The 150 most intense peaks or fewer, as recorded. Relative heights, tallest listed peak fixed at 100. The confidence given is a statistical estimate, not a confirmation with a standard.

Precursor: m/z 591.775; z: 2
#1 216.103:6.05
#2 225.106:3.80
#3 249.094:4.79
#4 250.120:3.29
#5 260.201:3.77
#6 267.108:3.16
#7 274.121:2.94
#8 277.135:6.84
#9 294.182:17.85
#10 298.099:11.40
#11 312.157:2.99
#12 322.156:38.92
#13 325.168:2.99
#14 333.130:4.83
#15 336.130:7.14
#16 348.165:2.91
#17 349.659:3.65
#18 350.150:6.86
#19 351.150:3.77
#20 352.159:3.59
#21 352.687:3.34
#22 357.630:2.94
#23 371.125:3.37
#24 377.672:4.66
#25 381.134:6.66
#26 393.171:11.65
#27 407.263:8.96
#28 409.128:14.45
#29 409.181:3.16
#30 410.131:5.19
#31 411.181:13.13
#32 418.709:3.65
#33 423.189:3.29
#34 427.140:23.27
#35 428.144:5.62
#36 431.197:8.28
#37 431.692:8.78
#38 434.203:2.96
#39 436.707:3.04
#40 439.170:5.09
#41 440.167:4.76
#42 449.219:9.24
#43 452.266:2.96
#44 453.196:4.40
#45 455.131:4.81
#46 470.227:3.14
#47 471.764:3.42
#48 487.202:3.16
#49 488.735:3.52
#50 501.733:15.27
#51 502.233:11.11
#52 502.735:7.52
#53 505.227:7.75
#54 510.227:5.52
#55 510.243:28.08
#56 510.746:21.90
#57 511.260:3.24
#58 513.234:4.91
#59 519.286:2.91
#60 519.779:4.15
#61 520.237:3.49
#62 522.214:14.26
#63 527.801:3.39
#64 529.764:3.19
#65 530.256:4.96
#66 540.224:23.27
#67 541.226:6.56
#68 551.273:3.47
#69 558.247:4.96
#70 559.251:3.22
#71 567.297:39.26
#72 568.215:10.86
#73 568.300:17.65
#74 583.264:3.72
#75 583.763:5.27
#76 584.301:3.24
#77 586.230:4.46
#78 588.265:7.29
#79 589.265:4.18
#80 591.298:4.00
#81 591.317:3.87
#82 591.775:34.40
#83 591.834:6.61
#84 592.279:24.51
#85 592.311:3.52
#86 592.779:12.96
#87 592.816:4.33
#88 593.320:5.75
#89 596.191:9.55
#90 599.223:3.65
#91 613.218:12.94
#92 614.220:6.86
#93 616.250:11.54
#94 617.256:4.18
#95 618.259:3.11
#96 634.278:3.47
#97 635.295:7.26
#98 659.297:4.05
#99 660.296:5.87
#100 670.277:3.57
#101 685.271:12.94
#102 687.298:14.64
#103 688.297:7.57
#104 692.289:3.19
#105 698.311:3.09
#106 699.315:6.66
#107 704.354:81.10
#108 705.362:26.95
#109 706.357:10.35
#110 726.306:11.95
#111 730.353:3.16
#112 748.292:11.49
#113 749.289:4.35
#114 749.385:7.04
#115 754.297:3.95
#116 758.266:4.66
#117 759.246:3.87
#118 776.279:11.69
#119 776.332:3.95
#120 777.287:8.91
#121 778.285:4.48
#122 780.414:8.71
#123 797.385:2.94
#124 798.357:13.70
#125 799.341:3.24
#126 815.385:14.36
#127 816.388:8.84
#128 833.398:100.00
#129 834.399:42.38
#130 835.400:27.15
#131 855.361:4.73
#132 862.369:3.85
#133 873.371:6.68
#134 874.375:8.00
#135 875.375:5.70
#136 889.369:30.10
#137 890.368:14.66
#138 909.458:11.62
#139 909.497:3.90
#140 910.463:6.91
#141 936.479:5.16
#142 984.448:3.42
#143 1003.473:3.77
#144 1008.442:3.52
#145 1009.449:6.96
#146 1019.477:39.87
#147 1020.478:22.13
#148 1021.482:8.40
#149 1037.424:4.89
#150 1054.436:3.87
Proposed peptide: YWEHC[+57.0215]LFK (0.99)
Mods: carbamidomethylation on C5
Chemical formula: C57H75N13O13S
Theoretical neutral mass: 1181.5328 Da
Bond coverage: 6 of 7
Neutral mass: 1181.535 Da
Order not fixed by the main ion series: F7-K8
Identified fragments:
mz,ion
294.182,y2
407.263,y3
567.297,y4
704.354,y5
833.398,y6
1019.477,y7
510.243,y7++
350.150,b2
616.250,b4
776.279,b5
889.369,b6
815.385,y6-H2O
501.733,y7-NH3++
758.266,b5-H2O
322.156,a2
748.292,a5
583.264,precursor-NH3++
591.775,precursor++
267.108,int(EH)
274.121,int(C[+57.0215]L)
298.099,int(HC[+57.0215])
409.128,int(EHC[+57.0215]-H2O)
411.181,int(HC[+57.0215]L)
427.140,int(EHC[+57.0215])
540.224,int(EHC[+57.0215]L)
558.247,int(HC[+57.0215]LF)
613.218,int(WEHC[+57.0215])
410.131,int(EHC[+57.0215]-H2O) iso1
428.144,int(EHC[+57.0215]) iso1
502.233,y7-NH3++ iso1
502.735,y7-NH3++ iso2
510.746,y7++ iso1
541.226,int(EHC[+57.0215]L) iso1
559.251,int(HC[+57.0215]LF) iso1
568.300,y4 iso1
583.763,precursor-NH3++ iso1
592.279,precursor++ iso1
592.779,precursor++ iso2
614.220,int(WEHC[+57.0215]) iso1
617.256,b4 iso1
618.259,b4 iso2
705.362,y5 iso1
749.289,a5 iso1
777.287,b5 iso1
778.285,b5 iso2
816.388,y6-H2O iso1
834.399,y6 iso1
835.400,y6 iso2
890.368,b6 iso1
1020.478,y7 iso1
1021.482,y7 iso2

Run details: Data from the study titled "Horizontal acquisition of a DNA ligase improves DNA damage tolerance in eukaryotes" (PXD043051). Species sampled: Adineta vaga. The sample: material: whole animal soluble protein extract. The proteins were cleaved with trypsin. The instrument in this experiment was timsTOF Pro.